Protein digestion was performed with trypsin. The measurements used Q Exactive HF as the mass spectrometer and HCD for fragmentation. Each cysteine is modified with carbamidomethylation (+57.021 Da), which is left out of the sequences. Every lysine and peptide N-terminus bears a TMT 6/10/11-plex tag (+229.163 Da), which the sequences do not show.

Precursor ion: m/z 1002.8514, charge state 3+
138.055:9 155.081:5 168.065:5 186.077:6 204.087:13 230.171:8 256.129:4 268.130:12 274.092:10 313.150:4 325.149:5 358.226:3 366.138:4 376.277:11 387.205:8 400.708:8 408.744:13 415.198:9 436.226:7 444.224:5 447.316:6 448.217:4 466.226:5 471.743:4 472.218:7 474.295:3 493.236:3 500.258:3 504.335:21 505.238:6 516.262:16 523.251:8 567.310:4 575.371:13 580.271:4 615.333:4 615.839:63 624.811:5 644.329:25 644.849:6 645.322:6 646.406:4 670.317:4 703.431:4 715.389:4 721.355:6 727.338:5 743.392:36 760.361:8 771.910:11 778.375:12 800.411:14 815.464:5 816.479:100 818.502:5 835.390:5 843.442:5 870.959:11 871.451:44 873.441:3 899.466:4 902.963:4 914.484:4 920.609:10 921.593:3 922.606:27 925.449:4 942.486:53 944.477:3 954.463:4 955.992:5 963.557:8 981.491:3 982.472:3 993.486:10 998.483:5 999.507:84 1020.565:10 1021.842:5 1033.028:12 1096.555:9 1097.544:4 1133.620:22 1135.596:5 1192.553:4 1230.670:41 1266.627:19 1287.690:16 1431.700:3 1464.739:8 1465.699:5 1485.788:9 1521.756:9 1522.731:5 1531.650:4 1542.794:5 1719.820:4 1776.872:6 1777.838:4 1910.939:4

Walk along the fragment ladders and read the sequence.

The neutral mass is 3005.532 Da for the 3+ precursor at m/z 1002.8514.

For the y series, read from the C-terminus and start from water plus a proton (19.018):
y1 376.277: +357.259 = K(+229.16)
y2 447.316: +71.039 = A
y3 504.335: +57.019 = G
y4 575.371: +71.036 = A
y5 646.406: +71.035 = A
y6 703.431: +57.025 = G
y7 816.479: +113.048 = P(+15.99)
y8 963.557: +147.078 = F
y9 1020.565: +57.008 = G
y10 1133.620: +113.055 = P(+15.99)
y11 1230.670: +97.050 = P
y12 1287.690: +57.020 = G
y14 1485.788: +198.098 = a mass that would fit P + T
y15 1542.794: +57.006 = G
Remainder from the last y ion to MH+: 1463.75 = residues left unassigned

From the N-terminus, the b series, with one proton (1.007) as its origin:
b? 516.262: +515.255 = residues left unassigned
b? 644.329: +128.067 = a mass that would fit Q, or A + G
b? 743.392: +99.063 = V
b? 800.411: +57.019 = G
b? 871.451: +71.040 = A
b? 942.486: +71.035 = A
b? 999.507: +57.021 = G
b? 1096.555: +97.048 = P
b? 1266.627: +170.072 = residues left unassigned
b? 1464.739: +198.112 = a mass that would fit P + T
b? 1521.756: +57.017 = G
b? 1776.872: +255.116 = residues left unassigned

From these steps alone: <gap 515.255><gap 128.067>VGAAGP<gap 170.072><gap 198.112>G<gap 198.098>GPP[Oxidation]GFP[Oxidation]GAAGAK.

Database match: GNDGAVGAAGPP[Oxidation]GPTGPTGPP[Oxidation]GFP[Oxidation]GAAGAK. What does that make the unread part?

515.255: [TMT6plex]-GND, 515.254 by calculation
128.067: GA, 128.059 by calculation
170.072: P[Oxidation]G, 170.069 by calculation
198.112: PT, 198.100 by calculation
198.098: PT, 198.100 by calculation
Calculated mass 3005.525 Da; observed 3005.532 Da.

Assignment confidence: 90%
Peak identities: 816.48 y7 | 999.51 b10 | 615.84 y11^2 | 942.49 b9 | 871.45 b8 | 1230.67 y11 | 743.39 b6 | 644.33 b5 | 1133.62 y10 | 504.34 y3 | 1266.63 b13 | 516.26 b3 | 1287.69 y12 | 800.41 b7 | 575.37 y4 | 408.74 y7^2 | 1033.03 y21^2 | 268.13 GPP[Oxidation] internal | 376.28 y1 | 870.96 y17^2 | 771.91 y15^2 | 1020.57 y9 | 1485.79 y14 | 415.20 PP[Oxidation]GF internal | 1096.56 b11 | 1521.76 b16 | 230.17 whole tag | 1464.74 b15 | 523.25 PP[Oxidation]GPTG internal | 963.56 y8 | 1776.87 b19 | 447.32 y2 | 155.08 GP internal | 325.15 GPP[Oxidation]G internal | 955.99 y19^2 | 1542.79 y15 | 899.47 y18^2 | 313.15 GPTG internal | 715.39 a6 | 703.43 y6 | 256.13 GPT internal | 646.41 y5 | 925.45 b9-NH3 | 567.31 y10^2 | 1719.82 b18 | 982.47 b10-NH3 | 981.49 b10-H2O